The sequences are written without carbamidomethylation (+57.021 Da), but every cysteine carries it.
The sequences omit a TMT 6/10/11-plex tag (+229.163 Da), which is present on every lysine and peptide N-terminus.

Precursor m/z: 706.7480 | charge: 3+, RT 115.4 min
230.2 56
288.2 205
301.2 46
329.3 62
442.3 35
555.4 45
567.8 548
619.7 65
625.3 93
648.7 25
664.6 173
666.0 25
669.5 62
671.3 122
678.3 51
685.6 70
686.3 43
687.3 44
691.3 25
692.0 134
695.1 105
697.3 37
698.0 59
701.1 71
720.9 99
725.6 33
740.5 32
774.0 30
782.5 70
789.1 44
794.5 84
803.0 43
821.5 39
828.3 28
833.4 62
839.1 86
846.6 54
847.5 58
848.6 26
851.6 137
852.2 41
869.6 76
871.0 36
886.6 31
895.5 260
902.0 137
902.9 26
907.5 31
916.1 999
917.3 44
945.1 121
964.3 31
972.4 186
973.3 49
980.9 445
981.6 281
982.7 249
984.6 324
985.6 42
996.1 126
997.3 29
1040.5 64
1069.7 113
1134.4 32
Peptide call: VLLNAEDKVFNEIR
Confidence: very strong
Close rivals: none
PTMs: only the fixed ones; Calculated monoisotopic mass: 2117.2250 Da; Mass error: -1.4 ppm; Share of listed intensity explained: 54%; Species: Homo sapiens
Interpreted peaks: [(288.2, "y2"), (678.3, "y5"), (567.8, "y7^2+"), (625.3, "y8^2+"), (725.6, "y10^2+"), (782.5, "y11^2+"), (839.1, "y12^2+"), (895.5, "y13^2+"), (329.3, "b1"), (442.3, "b2"), (555.4, "b3"), (669.5, "b4"), (740.5, "b5"), (869.6, "b6"), (984.6, "b7"), (671.3, "b8^2+"), (720.9, "b9^2+"), (794.5, "b10^2+"), (916.1, "b12^2+"), (972.4, "b13^2+"), (301.2, "a1"), (851.6, "b11^2+ or b6-H2O"), (985.6, "b7 iso1")]

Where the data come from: Source organism: Homo sapiens. Recorded for this sample: fraction: 18. The digestion used trypsin. Which instrument and fragmentation? Orbitrap Fusion Lumos and CID. Low-resolution MS/MS; allow 0.5 m/z on fragment masses.